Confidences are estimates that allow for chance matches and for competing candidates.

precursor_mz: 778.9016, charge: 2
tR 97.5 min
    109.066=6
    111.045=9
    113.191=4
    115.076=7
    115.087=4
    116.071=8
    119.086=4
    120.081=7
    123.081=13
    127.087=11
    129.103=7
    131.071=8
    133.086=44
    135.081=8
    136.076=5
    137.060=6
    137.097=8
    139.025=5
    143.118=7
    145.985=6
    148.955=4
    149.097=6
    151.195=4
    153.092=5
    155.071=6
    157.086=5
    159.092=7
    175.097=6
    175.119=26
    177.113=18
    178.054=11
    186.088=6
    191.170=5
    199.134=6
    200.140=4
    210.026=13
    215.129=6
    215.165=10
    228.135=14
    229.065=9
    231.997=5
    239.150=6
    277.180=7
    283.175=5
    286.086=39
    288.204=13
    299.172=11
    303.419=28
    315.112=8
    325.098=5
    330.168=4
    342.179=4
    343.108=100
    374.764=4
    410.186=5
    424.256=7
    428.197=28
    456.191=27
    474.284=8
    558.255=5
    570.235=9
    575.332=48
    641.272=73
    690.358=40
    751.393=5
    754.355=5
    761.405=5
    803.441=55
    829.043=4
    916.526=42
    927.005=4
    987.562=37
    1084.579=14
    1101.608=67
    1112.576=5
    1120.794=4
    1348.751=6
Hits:
1. MN[-17.0265]GGINALLDTWIR: leaning
Precursor neutral mass: 1555.789 Da
Labelled peaks: 159.092 -> imm W | 175.119 -> y1+ | 186.088 -> int(NA) | 200.140 -> int(IN-CO) | 228.135 -> int(IN) | 229.065 -> b2+ | 286.086 -> b3+ | 288.204 -> y2+ | 299.172 -> int(INA) | 315.112 -> a4+ | 325.098 -> b4-H2O+ | 330.168 -> int(LDT) | 342.179 -> int(GGIN) | 343.108 -> b4+ | 428.197 -> a5+ | 456.191 -> b5+ | 474.284 -> y3+ | 570.235 -> b6+ | 575.332 -> y4+ | 641.272 -> b7+ | 690.358 -> y5+ | 754.355 -> b8+ | 803.441 -> y6+ | 916.526 -> y7+ | 987.562 -> y8+ | 1084.579 -> y9-NH3+ | 1101.608 -> y9+

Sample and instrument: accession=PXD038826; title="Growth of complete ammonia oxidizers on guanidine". Organism(s): Candidatus Nitrospira inopinata. Digestion was done with trypsin. MS/MS on Q Exactive HF, fragmentation by HCD.